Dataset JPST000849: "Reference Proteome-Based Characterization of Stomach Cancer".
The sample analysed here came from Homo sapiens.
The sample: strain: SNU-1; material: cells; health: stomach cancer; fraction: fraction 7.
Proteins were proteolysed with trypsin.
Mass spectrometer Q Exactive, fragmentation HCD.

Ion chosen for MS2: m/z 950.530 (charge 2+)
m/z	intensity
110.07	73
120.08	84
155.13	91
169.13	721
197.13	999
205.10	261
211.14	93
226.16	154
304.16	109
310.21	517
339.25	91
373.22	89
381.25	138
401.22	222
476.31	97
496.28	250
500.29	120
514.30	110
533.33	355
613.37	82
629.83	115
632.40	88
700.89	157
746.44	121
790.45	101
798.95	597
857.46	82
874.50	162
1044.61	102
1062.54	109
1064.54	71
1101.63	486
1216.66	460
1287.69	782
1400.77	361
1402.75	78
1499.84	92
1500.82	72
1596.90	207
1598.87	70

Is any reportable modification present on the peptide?
Yes, list a heavy SILAC label on K19.

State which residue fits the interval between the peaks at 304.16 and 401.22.
Between the peaks lies a gap of 97.06, matching proline (P), for which the residue mass is 97.05.

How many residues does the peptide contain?
Residues: 19.

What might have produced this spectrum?
FGVPVIADGGIQNVGHIAK[+8.0142]
ID confidence: 99%
Competing matches: n/a

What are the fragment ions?
155.13	y1
226.16	y2
339.25	y3
476.31	y4
533.33	y5
632.40	y6
746.44	y7
874.50	y8
1044.61	y10
1101.63	y11
1216.66	y12
1287.69	y13
1400.77	y14
700.89	y14^2
1499.84	y15
1596.90	y16
798.95	y16^2
205.10	b2
304.16	b3
401.22	b4
500.29	b5
613.37	b6
373.22	a4
169.13	int(VP-CO)
197.13	int(VP)
310.21	int(PVI)
381.25	int(PVIA)
496.28	int(PVIAD)
110.07	H immonium
120.08	F immonium

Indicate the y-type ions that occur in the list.
y1, y2, y3, y4, y5, y6, y7, y8, y10, y11, y12, y13, y14, y15 and y16.

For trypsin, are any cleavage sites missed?
Zero.

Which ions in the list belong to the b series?
b2, b3, b4, b5 and b6.

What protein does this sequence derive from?
Inosine-5'-monophosphate dehydrogenase 2 (IMPDH2, P12268), residues 357 to 375.